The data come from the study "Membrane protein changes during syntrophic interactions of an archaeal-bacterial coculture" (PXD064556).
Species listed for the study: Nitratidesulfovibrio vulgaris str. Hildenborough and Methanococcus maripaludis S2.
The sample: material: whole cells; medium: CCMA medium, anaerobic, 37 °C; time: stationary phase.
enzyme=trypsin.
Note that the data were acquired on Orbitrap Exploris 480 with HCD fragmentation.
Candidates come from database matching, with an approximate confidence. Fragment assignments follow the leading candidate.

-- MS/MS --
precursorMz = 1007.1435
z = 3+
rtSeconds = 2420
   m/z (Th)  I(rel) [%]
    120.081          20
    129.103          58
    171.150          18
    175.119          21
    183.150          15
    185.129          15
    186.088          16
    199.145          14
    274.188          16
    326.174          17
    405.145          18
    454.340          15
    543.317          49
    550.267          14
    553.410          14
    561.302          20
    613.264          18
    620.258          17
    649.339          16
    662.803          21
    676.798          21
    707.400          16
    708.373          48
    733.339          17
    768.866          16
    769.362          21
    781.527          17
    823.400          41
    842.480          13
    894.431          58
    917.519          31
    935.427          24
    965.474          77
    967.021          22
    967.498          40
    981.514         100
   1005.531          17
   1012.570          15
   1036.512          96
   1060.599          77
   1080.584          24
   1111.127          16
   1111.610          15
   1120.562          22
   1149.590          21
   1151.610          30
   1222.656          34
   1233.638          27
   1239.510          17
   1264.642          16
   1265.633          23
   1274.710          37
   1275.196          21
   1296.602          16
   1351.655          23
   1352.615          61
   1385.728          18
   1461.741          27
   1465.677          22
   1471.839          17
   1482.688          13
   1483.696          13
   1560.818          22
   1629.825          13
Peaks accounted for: 1036.512 = y10 | 965.474 = y9 | 1352.615 = b13 | 894.431 = y8 | 708.373 = y6 | 823.400 = y7 | 935.427 = b18(2+) | 1351.655 = y13 | 1465.677 = b14 | 1149.590 = y11 | 676.798 = b13(2+) | 175.119 = y1 | 769.362 = b15(2+) M+1 | 561.302 = y5 | 120.081 = imm. F | 405.145 = internal-AMSD | 171.150 = a2 | 620.258 = b12(2+) | 733.339 = b14(2+) | 1239.510 = b12 | 274.188 = y2 | 186.088 = internal-GQ | 1264.642 = y12 | 768.866 = b15(2+) | 185.129 = internal-IA | 199.145 = b2 | 1483.696 = y14 M+1 | 1482.688 = y14
First choice: VVEGQDMHGNDGIIAMSDIAAADFGTEVR picked at isotope +1, highly likely, 90%
Chemical formula: C126H200N36O46S2; Calculated mass: 3017.3859 Da; Cleavages seen: 16 of 28; Stretches of unproven order: E3-G12, G25-E27
Likely co-fragmented peptide: KIIVVDIIDYGLEPGEIK [z=2] - 454.340 = b4 | 543.317 = y5 | 553.410 = b5 | 781.527 = b7 | 1005.531 = y9 | 1120.562 = y10 | 1233.638 = y11 | 1471.839 = b13 | 1560.818 = y14